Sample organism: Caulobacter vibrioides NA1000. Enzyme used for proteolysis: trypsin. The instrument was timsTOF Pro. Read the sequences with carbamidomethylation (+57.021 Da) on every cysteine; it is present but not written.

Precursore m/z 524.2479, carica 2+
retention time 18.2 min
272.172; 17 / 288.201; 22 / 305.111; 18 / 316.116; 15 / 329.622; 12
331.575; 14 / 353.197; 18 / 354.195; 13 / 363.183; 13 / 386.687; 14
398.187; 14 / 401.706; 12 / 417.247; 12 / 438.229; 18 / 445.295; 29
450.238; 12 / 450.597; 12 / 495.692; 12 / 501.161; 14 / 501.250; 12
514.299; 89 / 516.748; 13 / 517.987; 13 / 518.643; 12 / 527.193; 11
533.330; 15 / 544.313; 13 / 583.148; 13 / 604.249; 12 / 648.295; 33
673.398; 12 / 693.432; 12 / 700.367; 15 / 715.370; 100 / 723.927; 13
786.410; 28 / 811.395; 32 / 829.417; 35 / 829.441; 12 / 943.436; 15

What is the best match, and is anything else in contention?
SMNSNPELR (99%)

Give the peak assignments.
715.370 → y6
514.299 → y4
829.417 → y7
288.201 → y2
943.436 → y8-NH3
417.247 → y3

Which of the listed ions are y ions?
y2, y3, y4, y6 and y7.

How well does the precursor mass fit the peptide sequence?
Expected m/z 524.2480; deviation -0.2 ppm.

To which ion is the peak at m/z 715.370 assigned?
The identity of the m/z 715.370 peak is y6: the last 6 residues (SNPELR), charge 1+.

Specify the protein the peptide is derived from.
Uncharacterized protein (CCNA_00111, A0A0H3C3T1), residues 177 to 185.